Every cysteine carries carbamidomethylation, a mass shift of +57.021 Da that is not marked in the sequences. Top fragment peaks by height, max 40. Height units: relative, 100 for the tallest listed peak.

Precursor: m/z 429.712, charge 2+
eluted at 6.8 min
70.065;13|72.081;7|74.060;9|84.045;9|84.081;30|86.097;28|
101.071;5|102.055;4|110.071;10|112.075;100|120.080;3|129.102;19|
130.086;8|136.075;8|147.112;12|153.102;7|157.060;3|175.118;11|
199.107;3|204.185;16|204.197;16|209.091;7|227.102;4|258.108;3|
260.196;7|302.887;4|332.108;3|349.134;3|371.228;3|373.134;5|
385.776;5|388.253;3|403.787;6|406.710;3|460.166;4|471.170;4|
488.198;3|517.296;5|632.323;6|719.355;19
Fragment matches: {"K-NH3 immonium": 84.081, "L/I immonium": 86.097, "y1-H2O": 129.102, "P immonium": 70.065, "y1": 147.112, "E-H2O immonium": 84.045, "y1-NH3": 130.086, "b2-H2O": 209.091, "y2": 260.196, "y6": 632.323, "int DEAG": 373.134, "y5": 517.296, "b4": 471.170, "E immonium": 102.055, "b2": 227.102, "y4-NH3": 371.228, "a2": 199.107, "y4": 388.253, "int EAG": 258.108}
Peptide call: PEDEAGIK (confidence 0.99)
Molecular formula: C36H59N9O15
Cleavages seen: 5 of 7
Species: Mus musculus
Observed mass: 857.409 Da
Specificity: one end was not made by the enzyme
Order not fixed by the main ion series: P1-E2, A5-G6

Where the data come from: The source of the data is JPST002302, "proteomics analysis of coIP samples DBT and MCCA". The sample under study is from Mus musculus. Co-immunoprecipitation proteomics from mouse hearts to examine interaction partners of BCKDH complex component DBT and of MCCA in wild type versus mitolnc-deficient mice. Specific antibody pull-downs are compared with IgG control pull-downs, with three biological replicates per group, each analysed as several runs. Conditions of this sample: genotype: wild type; treatment: anti-MCCA antibody pull-down. The protease here was trypsin. Run on Q Exactive, fragmented with HCD.